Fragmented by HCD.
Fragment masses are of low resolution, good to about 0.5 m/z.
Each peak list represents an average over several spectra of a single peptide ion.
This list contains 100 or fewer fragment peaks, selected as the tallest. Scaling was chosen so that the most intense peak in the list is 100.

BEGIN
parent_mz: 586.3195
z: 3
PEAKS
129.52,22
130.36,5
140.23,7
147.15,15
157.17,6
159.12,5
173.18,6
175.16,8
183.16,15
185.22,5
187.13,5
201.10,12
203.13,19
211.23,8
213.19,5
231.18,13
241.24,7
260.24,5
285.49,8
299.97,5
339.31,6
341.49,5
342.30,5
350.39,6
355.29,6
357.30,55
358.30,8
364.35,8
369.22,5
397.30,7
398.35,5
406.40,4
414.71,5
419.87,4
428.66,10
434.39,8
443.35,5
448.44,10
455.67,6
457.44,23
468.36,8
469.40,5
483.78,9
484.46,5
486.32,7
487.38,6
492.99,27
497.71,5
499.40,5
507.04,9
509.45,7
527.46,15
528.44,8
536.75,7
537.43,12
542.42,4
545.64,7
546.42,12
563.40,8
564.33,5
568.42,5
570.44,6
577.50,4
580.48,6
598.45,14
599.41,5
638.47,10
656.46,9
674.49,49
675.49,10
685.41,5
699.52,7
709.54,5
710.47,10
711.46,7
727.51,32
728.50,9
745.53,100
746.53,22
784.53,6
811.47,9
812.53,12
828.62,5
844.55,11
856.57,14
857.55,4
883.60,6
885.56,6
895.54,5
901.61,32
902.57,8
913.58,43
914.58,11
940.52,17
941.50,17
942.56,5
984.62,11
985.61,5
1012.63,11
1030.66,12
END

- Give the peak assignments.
  147.15 is y1 +K, 260.24 is y2 +I, 357.30 is y3 +P, 486.32 is y4 +E, 674.49 is y6 +ST, 745.53 is y7 +A, 844.55 is y8 +V, 901.61 is y9 +G, 1030.66 is y10 +E, 527.46 is b4, 598.45 is b5 +A, 727.51 is b6 +E, 856.57 is b7 +E, 913.58 is b8 +G, 457.44 is b8^2+, 1012.63 is b9 +V, 542.42 is b10^2+ +A, 339.31 is y3-18, 468.36 is y4-18, 656.46 is y6-18, 509.45 is b4-18, 709.54 is b6-18, 710.47 is b6-17, 895.54 is b8-18, 448.44 is b8-18^2+, 507.04 is b9^2+ or y10-18^2+, 358.30 is y3 isotope, 599.41 is b5 isotope, 675.49 is y6 isotope, 746.53 is y7 isotope, 857.55 is b7 isotope, 902.57 is y9 isotope, 914.58 is b8 isotope

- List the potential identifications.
  RKLEAEEGVASTEPIK (99%)

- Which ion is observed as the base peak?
  You are looking at y7 at m/z 745.53, which corresponds to the last 7 residues (ASTEPIK), charge 1+.

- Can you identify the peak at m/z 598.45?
  m/z 598.45, ion b5, the first 5 residues (RKLEA), charge 1+.

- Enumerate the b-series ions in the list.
  b4, b5, b6, b7, b8, b9 and b10.

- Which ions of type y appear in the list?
  y1, y2, y3, y4, y6, y7, y8, y9 and y10.